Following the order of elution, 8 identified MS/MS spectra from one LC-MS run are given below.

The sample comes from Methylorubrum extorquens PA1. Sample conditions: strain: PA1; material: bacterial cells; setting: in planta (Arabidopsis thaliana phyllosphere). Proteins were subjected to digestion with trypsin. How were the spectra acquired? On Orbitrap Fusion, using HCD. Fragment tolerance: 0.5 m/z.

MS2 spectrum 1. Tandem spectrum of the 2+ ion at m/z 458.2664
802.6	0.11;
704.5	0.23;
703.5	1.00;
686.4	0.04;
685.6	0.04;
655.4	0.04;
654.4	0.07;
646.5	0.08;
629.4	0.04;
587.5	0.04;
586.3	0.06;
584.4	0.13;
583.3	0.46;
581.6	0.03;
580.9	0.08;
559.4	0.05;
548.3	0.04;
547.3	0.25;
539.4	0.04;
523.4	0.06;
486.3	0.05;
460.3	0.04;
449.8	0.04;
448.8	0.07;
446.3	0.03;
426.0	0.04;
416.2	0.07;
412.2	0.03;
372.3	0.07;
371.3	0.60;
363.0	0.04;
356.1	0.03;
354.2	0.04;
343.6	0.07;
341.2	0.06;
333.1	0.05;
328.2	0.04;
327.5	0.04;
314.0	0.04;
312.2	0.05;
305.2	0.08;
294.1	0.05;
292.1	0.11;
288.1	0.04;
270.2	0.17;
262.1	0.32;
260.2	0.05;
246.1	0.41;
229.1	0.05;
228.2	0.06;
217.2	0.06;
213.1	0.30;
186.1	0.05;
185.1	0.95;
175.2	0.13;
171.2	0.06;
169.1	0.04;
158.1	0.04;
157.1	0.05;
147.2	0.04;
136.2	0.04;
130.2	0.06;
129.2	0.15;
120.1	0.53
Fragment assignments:
- 175.2: y(1) +R
- 246.1: y(2) +A
- 460.3: y(4) +VD
- 547.3: y(5) +S
- 646.5: y(6) +V
- 703.5: y(7) +G
- 802.6: y(8) +V
- 213.1: b(2) +IV
- 270.2: b(3) +G
- 157.1: y(1)-H2O
- 228.2: y(2)-H2O
- 629.4: y(6)-NH3
- 686.4: y(7)-NH3
- 185.1: a(2)
- 548.3: y(5) isotope
- 704.5: y(7) isotope
Interpretation: IVGVSVDAR (prob. 0.99)

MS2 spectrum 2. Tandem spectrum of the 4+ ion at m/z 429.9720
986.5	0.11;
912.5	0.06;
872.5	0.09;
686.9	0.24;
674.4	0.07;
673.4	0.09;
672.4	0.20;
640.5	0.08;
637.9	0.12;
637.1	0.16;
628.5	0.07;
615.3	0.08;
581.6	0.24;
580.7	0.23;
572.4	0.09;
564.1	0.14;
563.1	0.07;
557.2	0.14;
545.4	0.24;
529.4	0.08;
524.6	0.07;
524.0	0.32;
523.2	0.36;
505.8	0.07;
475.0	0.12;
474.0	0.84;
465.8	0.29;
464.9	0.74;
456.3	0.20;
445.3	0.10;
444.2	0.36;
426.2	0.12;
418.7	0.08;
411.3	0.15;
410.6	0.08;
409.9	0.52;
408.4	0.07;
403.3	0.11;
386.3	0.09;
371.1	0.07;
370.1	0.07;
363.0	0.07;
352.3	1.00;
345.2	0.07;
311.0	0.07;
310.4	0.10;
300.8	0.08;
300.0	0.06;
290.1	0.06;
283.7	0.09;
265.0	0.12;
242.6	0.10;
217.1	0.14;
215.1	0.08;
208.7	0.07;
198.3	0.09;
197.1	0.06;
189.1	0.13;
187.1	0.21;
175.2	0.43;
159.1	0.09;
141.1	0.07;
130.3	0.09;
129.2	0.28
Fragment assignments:
- 175.2: y(1) +R
- 290.1: y(2) +D
- 352.3: y(5)++ +AWR
- 409.9: y(6)++ +D
- 474.0: y(7)++ +Q
- 523.2: y(8)++ +V
- 580.7: y(9)++ +D
- 637.1: y(10)++ +I
- 686.9: y(11)++ +V
- 217.1: b(2) +SE
- 345.2: b(3) +K
- 444.2: b(4) +V
- 557.2: b(5) +I
- 672.4: b(6) +D
- 386.3: b(7)++ +V
- 615.3: y(4)-NH3
- 464.9: y(7)-H2O++
- 426.2: b(4)-H2O
- 189.1: a(2)
- 529.4: a(5)
- 159.1: immonium W
- 445.3: b(4) isotope
- 673.4: b(6) isotope
Interpretation: SEKVIDVQDAWRDR (prob. 0.99)

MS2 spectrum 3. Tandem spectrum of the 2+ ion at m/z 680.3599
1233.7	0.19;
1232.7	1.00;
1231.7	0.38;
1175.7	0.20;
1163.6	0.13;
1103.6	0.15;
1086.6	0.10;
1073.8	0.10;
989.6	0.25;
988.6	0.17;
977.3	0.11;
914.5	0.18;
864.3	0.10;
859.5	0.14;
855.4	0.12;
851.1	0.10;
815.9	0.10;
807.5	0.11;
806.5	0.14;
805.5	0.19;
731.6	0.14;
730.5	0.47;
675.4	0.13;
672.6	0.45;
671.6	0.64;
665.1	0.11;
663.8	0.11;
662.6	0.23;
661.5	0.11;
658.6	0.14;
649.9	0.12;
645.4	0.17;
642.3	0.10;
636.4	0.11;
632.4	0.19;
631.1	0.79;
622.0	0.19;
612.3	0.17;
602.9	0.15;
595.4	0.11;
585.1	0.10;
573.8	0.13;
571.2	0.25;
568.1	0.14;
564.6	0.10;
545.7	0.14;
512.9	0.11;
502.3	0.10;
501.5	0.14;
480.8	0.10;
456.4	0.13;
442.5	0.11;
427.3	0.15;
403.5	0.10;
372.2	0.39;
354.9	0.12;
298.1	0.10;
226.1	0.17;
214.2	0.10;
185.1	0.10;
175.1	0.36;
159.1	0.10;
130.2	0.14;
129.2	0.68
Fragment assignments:
- 175.1: y(1) +R
- 730.5: y(6)
- 859.5: y(7) +E
- 988.6: y(8) +E
- 1103.6: y(9) +D
- 1231.7: y(11) +GA
- 372.2: b(4)
- 1086.6: y(9)-NH3
- 612.3: b(6)-H2O
- 671.6: prec-H2O++
- 731.6: y(6) isotope
Interpretation: KGADEEVETILR (prob. 0.99)

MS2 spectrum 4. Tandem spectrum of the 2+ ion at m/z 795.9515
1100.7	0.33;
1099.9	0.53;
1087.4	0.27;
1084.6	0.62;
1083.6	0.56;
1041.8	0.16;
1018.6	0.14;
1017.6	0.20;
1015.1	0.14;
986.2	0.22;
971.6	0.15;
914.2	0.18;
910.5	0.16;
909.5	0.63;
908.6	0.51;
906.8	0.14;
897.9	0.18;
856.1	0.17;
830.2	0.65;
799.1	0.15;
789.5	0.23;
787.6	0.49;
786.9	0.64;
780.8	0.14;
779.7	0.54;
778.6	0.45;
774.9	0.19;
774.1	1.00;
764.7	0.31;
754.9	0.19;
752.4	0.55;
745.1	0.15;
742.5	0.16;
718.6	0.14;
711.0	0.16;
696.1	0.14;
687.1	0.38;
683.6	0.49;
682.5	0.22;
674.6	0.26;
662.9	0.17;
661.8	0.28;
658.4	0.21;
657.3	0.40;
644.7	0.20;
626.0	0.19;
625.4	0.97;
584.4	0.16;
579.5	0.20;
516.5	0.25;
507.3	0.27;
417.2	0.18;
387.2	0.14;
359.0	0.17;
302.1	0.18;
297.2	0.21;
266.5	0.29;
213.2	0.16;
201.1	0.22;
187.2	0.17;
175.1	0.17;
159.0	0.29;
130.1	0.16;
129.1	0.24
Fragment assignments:
- 175.1: y(1) +R
- 584.4: y(6)
- 683.6: y(7) +V
- 909.5: y(9) +PE
- 625.4: y(12)++ +AIR
- 213.2: b(2) +LV
- 682.5: b(6)
- 779.7: b(7) +P
- 908.6: b(8) +E
- 786.9: prec-H2O++
- 780.8: b(7) isotope
- 910.5: y(9) isotope
Interpretation: LVEAIRPEVPGGTPR (prob. 0.99)

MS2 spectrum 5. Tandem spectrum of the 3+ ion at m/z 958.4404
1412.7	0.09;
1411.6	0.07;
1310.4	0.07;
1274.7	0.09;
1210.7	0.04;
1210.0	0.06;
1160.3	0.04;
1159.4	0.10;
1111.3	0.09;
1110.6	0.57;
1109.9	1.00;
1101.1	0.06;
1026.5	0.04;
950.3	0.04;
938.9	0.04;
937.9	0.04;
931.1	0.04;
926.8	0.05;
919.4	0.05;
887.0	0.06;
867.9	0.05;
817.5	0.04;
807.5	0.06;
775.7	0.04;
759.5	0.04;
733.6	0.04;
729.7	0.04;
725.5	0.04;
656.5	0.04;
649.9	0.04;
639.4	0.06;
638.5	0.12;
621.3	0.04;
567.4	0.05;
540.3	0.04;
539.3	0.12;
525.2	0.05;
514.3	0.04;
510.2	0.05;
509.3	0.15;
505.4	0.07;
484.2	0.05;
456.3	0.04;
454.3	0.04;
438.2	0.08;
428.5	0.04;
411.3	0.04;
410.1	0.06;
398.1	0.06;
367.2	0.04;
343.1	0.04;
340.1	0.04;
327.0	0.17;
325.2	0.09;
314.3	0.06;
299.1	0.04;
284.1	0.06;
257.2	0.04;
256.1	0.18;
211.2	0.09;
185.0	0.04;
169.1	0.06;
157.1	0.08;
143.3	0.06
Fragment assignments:
- 505.4: y(5)
- 454.3: y(9)++
- 1411.6: y(13)
- 1109.9: y(21)++
- 1159.4: y(22)++ +V
- 256.1: b(3) +AAL
- 327.0: b(4) +A
- 456.3: b(5) +E
- 656.5: b(7) +TV
- 919.4: b(18)++
- 157.1: y(1)-H2O
- 438.2: b(5)-H2O
- 539.3: b(6)-H2O
- 638.5: b(7)-H2O
- 540.3: b(6)-H2O isotope
- 639.4: b(7)-H2O isotope
Interpretation: AALAETVPAAEDVSHPDYEDTADATSAR (prob. 0.90)

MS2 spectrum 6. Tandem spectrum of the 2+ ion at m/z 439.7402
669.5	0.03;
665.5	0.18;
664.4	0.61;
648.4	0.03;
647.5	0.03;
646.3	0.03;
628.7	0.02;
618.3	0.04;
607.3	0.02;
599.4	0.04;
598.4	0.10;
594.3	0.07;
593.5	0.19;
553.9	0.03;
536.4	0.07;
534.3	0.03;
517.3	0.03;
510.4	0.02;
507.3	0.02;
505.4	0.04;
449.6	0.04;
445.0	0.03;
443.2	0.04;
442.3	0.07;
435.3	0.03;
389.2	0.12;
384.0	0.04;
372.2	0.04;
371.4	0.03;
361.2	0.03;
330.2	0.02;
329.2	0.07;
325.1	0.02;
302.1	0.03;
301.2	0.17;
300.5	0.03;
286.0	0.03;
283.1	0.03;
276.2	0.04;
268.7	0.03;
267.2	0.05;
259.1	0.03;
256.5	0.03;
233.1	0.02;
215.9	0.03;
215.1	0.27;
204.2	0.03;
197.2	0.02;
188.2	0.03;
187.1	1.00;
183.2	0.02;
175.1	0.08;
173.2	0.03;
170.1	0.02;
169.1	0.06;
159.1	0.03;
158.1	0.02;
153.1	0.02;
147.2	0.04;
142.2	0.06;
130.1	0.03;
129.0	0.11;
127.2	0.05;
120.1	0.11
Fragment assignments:
- 175.1: y(1) +R
- 276.2: y(2) +T
- 389.2: y(3) +L
- 536.4: y(4) +F
- 593.5: y(5) +G
- 664.4: y(6) +A
- 215.1: b(2) +DV
- 158.1: y(1)-NH3
- 259.1: y(2)-NH3
- 372.2: y(3)-NH3
- 197.2: b(2)-H2O
- 187.1: a(2)
- 120.1: immonium F
- 594.3: y(5) isotope
- 665.5: y(6) isotope
Interpretation: DVAGFLTR (prob. 0.99)

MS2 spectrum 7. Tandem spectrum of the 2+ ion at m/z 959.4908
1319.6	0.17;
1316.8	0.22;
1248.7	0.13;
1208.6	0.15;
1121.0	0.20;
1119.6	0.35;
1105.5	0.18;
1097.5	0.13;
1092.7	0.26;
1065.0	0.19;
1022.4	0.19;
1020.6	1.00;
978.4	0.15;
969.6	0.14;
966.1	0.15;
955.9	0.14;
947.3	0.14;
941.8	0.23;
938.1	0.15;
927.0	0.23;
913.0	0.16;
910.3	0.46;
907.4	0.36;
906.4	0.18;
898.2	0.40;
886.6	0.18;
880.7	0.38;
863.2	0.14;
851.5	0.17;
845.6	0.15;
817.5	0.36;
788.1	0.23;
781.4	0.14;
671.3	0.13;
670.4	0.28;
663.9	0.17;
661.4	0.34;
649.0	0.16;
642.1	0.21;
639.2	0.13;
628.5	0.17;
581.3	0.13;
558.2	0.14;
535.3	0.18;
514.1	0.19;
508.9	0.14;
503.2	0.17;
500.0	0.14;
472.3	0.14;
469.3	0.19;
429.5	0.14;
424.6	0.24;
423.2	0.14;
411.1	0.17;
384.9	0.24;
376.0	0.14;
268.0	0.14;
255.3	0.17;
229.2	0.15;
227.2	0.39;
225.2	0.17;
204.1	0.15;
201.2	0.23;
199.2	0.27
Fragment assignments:
- 503.2: y(4)
- 661.4: y(6) +GT
- 1020.6: y(9) +PYV
- 1119.6: y(10) +V
- 1248.7: y(11) +E
- 1319.6: y(12) +A
- 227.2: b(2) +LL
- 670.4: b(7)
- 199.2: a(2)
- 671.3: b(7) isotope
Interpretation: LLVESGAEVPYVGTAC(+57.02)PR (prob. 0.90)

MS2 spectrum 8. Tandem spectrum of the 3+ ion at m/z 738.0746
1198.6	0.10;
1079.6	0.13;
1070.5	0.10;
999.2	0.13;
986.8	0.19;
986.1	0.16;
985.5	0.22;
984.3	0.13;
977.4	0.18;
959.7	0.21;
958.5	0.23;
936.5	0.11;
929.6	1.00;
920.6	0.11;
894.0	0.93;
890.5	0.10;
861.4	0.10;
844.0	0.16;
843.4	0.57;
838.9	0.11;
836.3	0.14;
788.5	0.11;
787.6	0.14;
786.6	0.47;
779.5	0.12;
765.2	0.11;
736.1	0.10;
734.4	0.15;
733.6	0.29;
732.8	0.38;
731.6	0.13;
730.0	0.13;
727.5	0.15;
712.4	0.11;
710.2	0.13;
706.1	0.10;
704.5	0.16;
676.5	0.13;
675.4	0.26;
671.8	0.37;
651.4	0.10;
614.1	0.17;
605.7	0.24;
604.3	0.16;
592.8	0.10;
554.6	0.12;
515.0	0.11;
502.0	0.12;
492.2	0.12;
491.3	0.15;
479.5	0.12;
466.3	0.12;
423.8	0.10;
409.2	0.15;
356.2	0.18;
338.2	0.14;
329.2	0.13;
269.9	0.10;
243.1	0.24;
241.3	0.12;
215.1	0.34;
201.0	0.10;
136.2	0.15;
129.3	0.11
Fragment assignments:
- 604.3: y(6)
- 675.4: y(7) +A
- 958.5: y(9) +PW
- 671.8: y(12)++ +NRI
- 736.1: y(13)++ +E
- 786.6: y(14)++ +T
- 843.4: y(15)++ +L
- 243.1: b(2) +EL
- 356.2: b(3) +L
- 985.5: b(9)
- 409.2: b(4)-H2O
- 215.1: a(2)
- 338.2: b(3)-H2O or y(7)++
- 861.4: y(8) or b(15)++
Interpretation: ELLATLTENRIPWAIATSGR (prob. 0.99)